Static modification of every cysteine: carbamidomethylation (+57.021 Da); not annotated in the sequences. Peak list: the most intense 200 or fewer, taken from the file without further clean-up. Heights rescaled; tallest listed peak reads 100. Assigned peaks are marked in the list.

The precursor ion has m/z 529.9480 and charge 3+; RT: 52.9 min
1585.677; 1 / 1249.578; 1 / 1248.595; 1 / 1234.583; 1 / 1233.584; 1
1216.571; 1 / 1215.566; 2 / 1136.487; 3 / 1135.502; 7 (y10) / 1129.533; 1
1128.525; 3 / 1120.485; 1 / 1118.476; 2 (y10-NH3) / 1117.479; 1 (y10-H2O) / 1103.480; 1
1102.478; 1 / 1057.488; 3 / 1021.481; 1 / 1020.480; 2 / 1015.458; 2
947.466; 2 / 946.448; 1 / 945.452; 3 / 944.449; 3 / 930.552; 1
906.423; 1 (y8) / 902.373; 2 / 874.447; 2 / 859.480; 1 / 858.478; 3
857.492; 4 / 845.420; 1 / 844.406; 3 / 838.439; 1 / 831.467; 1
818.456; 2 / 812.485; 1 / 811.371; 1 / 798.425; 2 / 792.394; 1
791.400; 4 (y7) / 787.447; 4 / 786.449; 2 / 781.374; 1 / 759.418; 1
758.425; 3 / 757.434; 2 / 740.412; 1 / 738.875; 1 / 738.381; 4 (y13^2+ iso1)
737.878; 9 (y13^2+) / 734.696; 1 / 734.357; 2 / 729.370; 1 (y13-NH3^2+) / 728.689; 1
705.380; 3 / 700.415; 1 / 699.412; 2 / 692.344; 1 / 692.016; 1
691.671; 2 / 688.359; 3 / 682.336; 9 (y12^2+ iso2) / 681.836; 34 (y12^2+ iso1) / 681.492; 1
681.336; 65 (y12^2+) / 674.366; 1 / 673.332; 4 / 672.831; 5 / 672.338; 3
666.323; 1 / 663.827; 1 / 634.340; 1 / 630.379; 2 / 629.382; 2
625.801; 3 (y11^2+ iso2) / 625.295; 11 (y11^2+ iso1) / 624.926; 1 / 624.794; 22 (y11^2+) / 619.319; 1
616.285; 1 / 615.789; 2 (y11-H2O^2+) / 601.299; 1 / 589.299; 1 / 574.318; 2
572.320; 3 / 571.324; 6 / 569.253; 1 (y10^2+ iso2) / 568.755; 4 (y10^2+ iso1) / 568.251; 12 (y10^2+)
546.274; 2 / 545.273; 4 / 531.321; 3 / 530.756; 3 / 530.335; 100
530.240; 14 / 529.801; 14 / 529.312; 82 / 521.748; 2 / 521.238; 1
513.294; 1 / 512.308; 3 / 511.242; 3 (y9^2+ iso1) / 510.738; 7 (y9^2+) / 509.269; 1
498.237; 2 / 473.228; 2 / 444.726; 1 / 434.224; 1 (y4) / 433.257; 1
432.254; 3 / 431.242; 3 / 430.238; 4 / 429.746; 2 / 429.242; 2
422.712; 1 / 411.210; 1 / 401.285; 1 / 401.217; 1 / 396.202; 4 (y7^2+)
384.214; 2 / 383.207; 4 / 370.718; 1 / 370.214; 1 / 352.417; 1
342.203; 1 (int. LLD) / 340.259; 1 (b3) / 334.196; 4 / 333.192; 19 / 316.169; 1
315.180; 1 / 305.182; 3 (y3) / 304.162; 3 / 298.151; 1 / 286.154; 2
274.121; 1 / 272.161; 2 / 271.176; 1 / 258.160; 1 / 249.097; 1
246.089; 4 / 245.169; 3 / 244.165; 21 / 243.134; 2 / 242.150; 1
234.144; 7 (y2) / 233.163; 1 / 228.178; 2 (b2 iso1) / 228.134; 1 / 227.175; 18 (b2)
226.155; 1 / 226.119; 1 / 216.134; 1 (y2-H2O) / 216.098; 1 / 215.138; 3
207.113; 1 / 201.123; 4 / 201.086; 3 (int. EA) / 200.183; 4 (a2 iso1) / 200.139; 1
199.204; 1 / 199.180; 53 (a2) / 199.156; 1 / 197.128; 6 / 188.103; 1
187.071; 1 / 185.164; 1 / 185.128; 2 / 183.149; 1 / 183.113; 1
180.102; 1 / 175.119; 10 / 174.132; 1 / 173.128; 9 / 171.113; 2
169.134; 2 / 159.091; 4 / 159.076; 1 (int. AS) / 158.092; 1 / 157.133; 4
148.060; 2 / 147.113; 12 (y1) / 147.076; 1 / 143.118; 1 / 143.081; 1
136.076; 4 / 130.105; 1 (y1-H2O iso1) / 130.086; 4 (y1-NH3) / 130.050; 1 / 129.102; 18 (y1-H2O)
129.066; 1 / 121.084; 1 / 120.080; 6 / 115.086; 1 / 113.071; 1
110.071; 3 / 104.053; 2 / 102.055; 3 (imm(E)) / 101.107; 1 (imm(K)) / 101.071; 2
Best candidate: LILLDNDSRNEASK
Match confidence: almost certain, 99%
Modified residues: none; Molecular formula: C66H114N20O25; Error: -2.7 ppm; Intensity explained: 38%; Measured neutral mass: 1586.822 Da
Probable co-eluting peptide: SIAIKPWDK/2 at m/z 529.31, with b2 201.12; b3 272.16; y4 545.27; y6 786.45; y7 857.49

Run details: Peptides were produced with trypsin as the protease. Recorded with HCD fragmentation (instrument: Orbitrap Exploris 480).